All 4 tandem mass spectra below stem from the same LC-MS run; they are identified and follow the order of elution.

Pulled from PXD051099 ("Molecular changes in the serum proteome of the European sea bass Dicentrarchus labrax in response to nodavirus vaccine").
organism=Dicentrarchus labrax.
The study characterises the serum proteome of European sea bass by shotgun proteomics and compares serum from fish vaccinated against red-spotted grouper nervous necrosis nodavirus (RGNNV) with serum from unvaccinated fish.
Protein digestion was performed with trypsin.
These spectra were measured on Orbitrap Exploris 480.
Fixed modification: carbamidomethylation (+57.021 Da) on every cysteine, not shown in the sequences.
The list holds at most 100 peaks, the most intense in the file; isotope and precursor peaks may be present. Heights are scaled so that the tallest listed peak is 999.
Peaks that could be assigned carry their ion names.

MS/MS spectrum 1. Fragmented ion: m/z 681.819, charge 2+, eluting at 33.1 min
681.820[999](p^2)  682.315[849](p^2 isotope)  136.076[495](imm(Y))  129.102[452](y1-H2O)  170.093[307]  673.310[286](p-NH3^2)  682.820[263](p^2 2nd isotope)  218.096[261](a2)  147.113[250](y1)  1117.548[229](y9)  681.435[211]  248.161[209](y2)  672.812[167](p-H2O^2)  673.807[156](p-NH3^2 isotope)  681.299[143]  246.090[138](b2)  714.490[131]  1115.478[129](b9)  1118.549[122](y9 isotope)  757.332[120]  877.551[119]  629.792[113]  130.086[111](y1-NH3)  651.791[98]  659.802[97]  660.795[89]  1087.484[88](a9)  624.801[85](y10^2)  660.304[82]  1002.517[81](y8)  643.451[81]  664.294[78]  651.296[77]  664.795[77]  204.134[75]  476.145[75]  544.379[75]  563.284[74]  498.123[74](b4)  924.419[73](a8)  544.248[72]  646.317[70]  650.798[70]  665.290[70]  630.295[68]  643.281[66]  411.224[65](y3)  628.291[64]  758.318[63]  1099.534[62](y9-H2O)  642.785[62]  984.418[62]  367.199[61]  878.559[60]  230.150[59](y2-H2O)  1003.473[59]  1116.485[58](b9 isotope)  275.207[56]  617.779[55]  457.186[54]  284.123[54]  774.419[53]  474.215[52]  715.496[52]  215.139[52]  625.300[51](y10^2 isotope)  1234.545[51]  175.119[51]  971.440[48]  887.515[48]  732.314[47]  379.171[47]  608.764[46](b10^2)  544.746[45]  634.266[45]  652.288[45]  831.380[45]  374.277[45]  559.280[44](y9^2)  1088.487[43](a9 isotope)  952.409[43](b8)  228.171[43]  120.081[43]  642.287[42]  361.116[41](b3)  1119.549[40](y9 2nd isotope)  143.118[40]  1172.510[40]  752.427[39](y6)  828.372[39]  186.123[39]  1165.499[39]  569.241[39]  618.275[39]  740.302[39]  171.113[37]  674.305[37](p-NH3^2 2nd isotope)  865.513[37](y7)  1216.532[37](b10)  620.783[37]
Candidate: NMDDIKNVYTK plus a sodium ion in place of a proton (+21.982 Da), site not determined - 0.90

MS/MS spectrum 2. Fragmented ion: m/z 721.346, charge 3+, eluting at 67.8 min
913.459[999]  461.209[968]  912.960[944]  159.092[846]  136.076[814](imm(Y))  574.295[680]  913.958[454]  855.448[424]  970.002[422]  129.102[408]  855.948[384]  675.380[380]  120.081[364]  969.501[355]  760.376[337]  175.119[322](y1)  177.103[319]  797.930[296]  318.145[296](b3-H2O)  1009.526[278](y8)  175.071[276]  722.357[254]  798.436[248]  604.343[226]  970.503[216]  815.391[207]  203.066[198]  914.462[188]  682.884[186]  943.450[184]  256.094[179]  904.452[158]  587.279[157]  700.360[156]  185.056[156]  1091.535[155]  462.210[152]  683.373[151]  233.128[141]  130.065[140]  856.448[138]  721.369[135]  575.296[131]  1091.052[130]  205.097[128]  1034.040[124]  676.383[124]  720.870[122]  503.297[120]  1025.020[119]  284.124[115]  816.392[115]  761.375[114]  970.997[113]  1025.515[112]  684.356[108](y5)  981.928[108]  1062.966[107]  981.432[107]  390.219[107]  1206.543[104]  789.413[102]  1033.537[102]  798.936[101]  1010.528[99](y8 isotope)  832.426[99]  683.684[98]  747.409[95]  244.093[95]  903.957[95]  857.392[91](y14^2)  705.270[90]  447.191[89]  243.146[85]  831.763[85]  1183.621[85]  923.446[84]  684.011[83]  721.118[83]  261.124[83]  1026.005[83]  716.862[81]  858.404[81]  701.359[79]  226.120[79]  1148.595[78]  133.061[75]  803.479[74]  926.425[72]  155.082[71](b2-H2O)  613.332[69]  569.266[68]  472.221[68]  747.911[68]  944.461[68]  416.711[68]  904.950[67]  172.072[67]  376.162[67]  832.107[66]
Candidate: ATYIPYEAEDPVECLHVR - 0.90
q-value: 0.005
Residues the ladder does not order: A1-I4, P5-D10, P11-E13, C14-V17

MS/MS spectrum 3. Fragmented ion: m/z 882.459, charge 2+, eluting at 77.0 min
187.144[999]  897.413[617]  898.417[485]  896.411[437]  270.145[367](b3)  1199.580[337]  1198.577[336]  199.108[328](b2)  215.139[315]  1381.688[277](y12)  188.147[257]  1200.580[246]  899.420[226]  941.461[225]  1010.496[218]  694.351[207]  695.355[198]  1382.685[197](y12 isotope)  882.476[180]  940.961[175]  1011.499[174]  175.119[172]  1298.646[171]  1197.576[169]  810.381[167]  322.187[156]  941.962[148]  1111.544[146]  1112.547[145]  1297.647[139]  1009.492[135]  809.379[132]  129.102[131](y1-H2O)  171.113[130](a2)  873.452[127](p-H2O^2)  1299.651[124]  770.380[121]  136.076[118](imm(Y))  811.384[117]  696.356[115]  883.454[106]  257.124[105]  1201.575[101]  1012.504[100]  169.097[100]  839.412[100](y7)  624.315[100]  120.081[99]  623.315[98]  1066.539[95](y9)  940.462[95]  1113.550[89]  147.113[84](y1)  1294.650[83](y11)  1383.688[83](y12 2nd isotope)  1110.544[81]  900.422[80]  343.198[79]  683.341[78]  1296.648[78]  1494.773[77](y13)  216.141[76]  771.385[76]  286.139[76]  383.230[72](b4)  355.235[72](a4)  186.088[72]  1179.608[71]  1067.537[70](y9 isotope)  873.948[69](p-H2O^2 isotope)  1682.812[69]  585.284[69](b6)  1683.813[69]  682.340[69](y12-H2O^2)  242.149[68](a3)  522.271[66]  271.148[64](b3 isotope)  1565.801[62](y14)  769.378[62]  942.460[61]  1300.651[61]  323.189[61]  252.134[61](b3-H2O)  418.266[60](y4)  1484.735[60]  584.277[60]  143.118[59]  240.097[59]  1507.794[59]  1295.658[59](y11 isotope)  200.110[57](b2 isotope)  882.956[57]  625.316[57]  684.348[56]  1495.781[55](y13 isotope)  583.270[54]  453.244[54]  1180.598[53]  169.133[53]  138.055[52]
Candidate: TPAISDLNLYEQ[Deamidated]TGLK - 0.98
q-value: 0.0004
Residues the ladder does not order: T1-P2, N8-L9, Y10-Q12, T13-L15

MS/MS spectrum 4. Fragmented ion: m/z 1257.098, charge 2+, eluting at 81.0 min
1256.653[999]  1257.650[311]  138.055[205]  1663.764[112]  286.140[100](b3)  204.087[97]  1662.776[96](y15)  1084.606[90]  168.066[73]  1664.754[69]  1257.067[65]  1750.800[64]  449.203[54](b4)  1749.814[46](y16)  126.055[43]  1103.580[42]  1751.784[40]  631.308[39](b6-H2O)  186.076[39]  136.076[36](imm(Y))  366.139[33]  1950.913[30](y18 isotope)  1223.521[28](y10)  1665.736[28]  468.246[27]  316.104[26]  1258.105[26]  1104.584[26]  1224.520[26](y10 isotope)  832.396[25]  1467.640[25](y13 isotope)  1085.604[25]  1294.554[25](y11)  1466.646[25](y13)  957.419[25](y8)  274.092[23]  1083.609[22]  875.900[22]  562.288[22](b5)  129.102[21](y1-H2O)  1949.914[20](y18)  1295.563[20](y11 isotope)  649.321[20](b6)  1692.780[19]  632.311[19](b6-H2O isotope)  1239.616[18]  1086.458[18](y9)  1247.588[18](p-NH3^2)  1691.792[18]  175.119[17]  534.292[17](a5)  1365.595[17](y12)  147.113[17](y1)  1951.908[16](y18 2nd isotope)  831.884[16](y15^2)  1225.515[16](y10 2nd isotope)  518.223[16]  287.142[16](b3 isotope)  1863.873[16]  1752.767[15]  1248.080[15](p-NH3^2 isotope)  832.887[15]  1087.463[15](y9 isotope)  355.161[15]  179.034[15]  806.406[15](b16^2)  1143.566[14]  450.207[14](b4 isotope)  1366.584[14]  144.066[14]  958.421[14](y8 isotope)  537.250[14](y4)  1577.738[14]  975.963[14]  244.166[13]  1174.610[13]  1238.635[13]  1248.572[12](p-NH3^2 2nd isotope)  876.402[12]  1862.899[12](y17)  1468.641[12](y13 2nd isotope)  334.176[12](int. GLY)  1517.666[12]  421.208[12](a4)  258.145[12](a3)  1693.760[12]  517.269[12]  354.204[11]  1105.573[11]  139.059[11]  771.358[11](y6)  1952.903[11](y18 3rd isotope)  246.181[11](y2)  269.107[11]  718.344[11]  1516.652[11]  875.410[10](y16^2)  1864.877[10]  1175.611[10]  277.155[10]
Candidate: DGLYLSLSPVTAAHEGEYACMVK via the M+2 peak - 0.99
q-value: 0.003
Residues the ladder does not order: D1-L3, P9-V10, Y18-A19, C20-M21